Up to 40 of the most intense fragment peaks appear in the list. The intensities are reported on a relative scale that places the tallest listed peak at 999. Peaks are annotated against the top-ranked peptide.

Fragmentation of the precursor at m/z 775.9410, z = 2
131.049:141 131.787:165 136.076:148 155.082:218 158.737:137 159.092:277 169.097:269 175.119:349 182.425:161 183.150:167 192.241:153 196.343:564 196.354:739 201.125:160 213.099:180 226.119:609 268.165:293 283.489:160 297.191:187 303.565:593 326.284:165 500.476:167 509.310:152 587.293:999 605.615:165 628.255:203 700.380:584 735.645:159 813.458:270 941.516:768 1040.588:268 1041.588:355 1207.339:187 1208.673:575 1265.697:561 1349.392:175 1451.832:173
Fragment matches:
175.119  y1 +R
587.293  y4 +PWQ[Deamidated]
700.380  y5 +L
813.458  y6 +L
941.516  y7 +Q
1040.588  y8 +V
1208.673  y10 +PA
1265.697  y11 +G
155.082  b2-H2O
268.165  b3-H2O
169.097  int. PA
226.119  int. GPA
509.310  int. PAVQL
159.092  imm(W)
Putative IDs:
- ATLGPAVQLLPWQ[Deamidated]R (95%)
Modifications: deamidation on Q13
Molecular formula: C72H115N19O19
Monoisotopic mass: 1549.8617 Da
Error: +3.7 ppm
Intensity explained: 53%
Bonds covered: 8 of 13
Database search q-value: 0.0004
Precursor neutral mass: 1549.867 Da
Order not shown by the fragments: A1-L3, P5-A6, P11-Q13

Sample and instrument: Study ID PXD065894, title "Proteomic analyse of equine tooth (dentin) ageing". Taxon: Equus caballus. Sample conditions: material: dentin. The digest was prepared with trypsin. What were the spectra measured on? Q Exactive HF.